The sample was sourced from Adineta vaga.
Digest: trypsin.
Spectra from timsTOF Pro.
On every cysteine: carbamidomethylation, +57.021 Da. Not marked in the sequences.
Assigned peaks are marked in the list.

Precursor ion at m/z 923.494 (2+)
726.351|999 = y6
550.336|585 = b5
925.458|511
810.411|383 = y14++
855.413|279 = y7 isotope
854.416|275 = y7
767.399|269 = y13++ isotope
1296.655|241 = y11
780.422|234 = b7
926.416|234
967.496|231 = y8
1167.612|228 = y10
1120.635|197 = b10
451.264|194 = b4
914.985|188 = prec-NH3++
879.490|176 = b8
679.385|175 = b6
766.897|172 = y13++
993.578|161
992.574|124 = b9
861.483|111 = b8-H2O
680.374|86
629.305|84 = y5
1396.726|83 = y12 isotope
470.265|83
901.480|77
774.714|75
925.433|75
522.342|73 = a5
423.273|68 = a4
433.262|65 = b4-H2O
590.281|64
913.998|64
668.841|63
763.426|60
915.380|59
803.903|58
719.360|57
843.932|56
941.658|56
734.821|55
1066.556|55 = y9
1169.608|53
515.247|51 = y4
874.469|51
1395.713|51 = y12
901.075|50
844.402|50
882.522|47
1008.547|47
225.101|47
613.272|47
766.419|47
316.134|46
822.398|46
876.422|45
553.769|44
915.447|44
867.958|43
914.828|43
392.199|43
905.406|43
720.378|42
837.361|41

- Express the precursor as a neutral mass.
  1844.973 Da, the result of (m/z minus 1.00728) times 2.

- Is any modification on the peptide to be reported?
  No, there is none to report.

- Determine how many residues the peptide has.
  16 residues long.

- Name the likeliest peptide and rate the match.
  LISHVETVLQPNPNER
How sure: 0.99

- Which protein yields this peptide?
  Uncharacterized protein (EDS130_LOCUS5714, A0A815B0M2, Adineta ricciae), residues 53 to 68 (shared; other genes: 6).

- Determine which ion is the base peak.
  At m/z 726.351 the ion is y6, which denotes the last 6 residues (PNPNER), charge 1+.

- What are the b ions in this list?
  b4, b5, b6, b7, b8, b9 and b10.